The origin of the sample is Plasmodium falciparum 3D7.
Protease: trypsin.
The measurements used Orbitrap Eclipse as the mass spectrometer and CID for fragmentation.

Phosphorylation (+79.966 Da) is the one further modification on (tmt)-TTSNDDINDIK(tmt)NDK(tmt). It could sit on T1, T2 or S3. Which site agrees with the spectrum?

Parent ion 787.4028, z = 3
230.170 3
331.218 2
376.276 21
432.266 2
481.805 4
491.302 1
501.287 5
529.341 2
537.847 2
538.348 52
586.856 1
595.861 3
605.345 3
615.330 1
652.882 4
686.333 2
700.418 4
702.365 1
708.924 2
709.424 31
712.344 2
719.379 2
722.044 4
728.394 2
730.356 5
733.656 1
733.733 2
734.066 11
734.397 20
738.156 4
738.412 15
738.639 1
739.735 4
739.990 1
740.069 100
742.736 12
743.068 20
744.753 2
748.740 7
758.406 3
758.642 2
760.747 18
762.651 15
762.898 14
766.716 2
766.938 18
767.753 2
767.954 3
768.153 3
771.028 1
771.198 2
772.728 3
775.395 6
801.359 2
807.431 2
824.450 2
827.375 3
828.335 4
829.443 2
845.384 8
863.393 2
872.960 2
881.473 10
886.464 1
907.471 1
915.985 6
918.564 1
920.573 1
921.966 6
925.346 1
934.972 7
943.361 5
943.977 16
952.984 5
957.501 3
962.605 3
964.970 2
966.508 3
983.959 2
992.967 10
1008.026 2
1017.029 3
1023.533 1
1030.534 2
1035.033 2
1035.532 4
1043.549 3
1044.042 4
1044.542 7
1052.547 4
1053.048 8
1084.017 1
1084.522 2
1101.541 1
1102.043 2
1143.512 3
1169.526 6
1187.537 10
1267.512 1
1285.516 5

The modification is assigned to S3: (tmt)-TTS(ph)NDDINDIK(tmt)NDK(tmt). b2 at 432.266 and y12²⁺ at 964.970 can be matched with the modification on S3, but not with it on T2. Fits S3, not T1: b1 at 331.218, b2 at 432.266 and y12²⁺ at 964.970.

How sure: 0.99
Labelled peaks: {"376.28": "y1", "491.30": "y2", "605.35": "y3", "962.61": "y4", "481.81": "y4²⁺", "538.35": "y5²⁺", "595.86": "y6²⁺", "652.88": "y7²⁺", "709.42": "y8²⁺", "766.94": "y9²⁺", "824.45": "y10²⁺", "881.47": "y11²⁺", "964.97": "y12²⁺", "331.22": "b1", "432.27": "b2", "828.34": "b5", "943.36": "b6", "1285.52": "b9", "992.97": "b13²⁺", "529.34": "y5-H2O²⁺", "586.86": "y6-H2O²⁺", "700.42": "y8-H2O²⁺", "872.96": "y11-NH3²⁺", "915.99": "y12-H3PO4²⁺", "966.51": "y13-H3PO4²⁺", "501.29": "b3-H3PO4", "615.33": "b4-H3PO4", "730.36": "b5-H3PO4", "845.38": "b6-H3PO4", "925.35": "b6-H2O", "1187.54": "b9-H3PO4", "1267.51": "b9-H2O", "829.44": "b11-H3PO4²⁺", "886.46": "b12-H3PO4²⁺", "943.98": "b13-H3PO4²⁺", "983.96": "b13-H2O²⁺", "230.17": "intact tag"}